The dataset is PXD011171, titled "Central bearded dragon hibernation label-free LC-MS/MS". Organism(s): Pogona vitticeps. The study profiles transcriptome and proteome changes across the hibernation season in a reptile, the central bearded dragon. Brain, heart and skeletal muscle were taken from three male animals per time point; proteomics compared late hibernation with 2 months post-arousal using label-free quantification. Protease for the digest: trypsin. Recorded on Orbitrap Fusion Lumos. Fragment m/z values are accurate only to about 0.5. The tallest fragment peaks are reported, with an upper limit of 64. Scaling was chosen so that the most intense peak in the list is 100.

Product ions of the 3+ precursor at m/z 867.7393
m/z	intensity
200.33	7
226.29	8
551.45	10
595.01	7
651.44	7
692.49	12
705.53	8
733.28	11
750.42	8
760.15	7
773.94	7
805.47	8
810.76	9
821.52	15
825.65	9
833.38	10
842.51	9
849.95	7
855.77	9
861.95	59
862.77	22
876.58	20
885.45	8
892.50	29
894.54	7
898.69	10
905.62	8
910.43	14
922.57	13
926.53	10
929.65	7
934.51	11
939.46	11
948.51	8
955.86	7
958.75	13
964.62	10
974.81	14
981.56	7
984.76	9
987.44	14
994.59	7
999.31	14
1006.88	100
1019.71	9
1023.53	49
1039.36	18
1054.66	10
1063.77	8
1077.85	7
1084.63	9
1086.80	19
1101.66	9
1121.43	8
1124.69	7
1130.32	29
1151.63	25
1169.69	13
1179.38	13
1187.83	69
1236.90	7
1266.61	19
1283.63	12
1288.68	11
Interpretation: QVDSC[Carbamidomethyl]PYSTVYLSPPSDTSWRR, probability 99%
Chemical formula: C113H169N31O38S | Monoisotopic mass: 2600.1966 Da | Explained intensity: 42% | Cleavages seen: 12 of 21 | Protein: CREB-regulated transcription coactivator 1 isoform X1 (CRTC1, A0ABM5ELL4) | Order not fixed by the main ion series: P6-Y7, S8-V10, P14-D17, S19-R22
Labelled peaks:
705.53	y5+
1101.66	y9+
551.45	y9++
595.01	y10++
651.44	y11++
733.28	y12++
876.58	y15++
1006.88	y17++
1086.80	y18++
1130.32	y19++
1187.83	y20++
1236.90	y21++
999.31	b18++
987.44	y8-NH3+
200.33	a2+
833.38	b7-NH3+ or y14++
861.95	precursor-H2O+++